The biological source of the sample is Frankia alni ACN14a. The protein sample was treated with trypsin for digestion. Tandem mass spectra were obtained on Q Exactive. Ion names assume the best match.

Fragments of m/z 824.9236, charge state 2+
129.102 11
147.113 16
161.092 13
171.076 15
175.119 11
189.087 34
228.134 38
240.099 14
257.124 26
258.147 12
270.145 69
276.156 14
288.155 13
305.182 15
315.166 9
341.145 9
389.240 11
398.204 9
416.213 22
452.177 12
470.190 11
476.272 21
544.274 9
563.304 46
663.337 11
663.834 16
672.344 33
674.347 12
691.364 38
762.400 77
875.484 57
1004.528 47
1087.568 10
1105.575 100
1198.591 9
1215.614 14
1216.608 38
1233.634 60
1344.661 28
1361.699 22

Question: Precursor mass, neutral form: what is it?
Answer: Multiplying (m/z − 1.00728) by 2 gives a neutral mass of 1647.833 Da.

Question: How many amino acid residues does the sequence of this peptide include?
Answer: Its length is 15 residues.

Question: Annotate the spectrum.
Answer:
- 147.11: y1
- 276.16: y2
- 389.24: y3
- 476.27: y4
- 563.30: y5
- 691.36: y6
- 762.40: y7
- 875.48: y8
- 1004.53: y9
- 1105.58: y10
- 1233.63: y11
- 1361.70: y12
- 189.09: b2
- 288.16: b3
- 416.21: b4
- 544.27: b5
- 129.10: y1-H2O
- 258.15: y2-H2O
- 1087.57: y10-H2O
- 1215.61: y11-H2O
- 1216.61: y11-NH3
- 1344.66: y12-NH3
- 672.34: y12-H2O++
- 171.08: b2-H2O
- 270.15: b3-H2O
- 398.20: b4-H2O
- 161.09: a2
- 228.13: internal VQ
- 257.12: internal QQ
- 315.17: internal SVQ

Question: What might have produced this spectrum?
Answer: TSVQQTELAQSSLEK
Assignment confidence: 99%
Alternatives: -

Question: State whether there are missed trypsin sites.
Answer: None were missed.

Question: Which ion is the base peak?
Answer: The signal at m/z 1105.575 corresponds to y10, namely the last 10 residues (TELAQSSLEK), charge 1+.

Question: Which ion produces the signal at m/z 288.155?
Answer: Peak m/z 288.155 -> b3: the first 3 residues (TSV), charge 1+.